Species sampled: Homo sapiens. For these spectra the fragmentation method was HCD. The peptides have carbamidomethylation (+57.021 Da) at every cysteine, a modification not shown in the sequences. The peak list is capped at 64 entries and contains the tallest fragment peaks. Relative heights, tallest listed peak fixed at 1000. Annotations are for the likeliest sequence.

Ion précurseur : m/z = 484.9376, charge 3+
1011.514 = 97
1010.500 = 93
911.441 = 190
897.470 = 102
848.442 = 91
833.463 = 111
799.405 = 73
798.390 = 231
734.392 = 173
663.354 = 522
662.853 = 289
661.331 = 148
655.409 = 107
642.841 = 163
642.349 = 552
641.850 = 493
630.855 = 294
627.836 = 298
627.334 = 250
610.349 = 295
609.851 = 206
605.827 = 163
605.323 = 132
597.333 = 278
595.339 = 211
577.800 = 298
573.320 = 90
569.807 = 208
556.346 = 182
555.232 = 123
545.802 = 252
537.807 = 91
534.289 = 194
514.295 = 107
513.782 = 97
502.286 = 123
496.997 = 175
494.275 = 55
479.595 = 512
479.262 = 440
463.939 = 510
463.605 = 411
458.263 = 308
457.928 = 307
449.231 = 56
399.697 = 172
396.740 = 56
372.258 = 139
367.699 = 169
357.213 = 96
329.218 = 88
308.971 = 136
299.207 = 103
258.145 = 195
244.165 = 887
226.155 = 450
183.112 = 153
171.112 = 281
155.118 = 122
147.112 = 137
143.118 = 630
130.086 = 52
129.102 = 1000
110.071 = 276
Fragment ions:
129.102: y1-H2O
244.165: y2
479.595: prec-NH3+++ isotope
463.939: prec-CH4SO+++ isotope
226.155: y2-H2O
479.262: prec-NH3+++
463.605: prec-CH4SO+++
577.800: y11++
627.836: y12++ isotope
630.855: y13-CH4SO++
662.853: y13++
597.333: y6-CH4SO
110.071: H immonium
545.802: y11-CH4SO++
627.334: y12++
798.390: y7
595.339: y12-CH4SO++
569.807: b11++
258.145: internal AVS
534.289: b10++
556.346: b6
734.392: y7-CH4SO
399.697: y7++
367.699: y7-CH4SO++
605.827: b12++ isotope
183.112: b2-NH3
661.331: y6
147.112: y1
605.323: b12++
833.463: y8-CH4SO
655.409: b7
514.295: y5
299.207: b3
897.470: y8
357.213: internal VSGI
449.231: y8++
396.740: b8++
130.086: y1-NH3
Shortlist:
1. KAVSGIVHM(+15.99)QAAPK [99%]
PTMs: oxidation on M9
Elemental formula: C63H109N19O18S
Matched intensity: 64%
Bonds covered: 11 of 13
From protein: 11-beta-hydroxysteroid dehydrogenase 1 (HSD11B1, P28845)
Position in protein: 225-238
Protein's organism: Homo sapiens
Measured neutral mass: 1451.791 Da
Order not shown by the fragments: S4-I6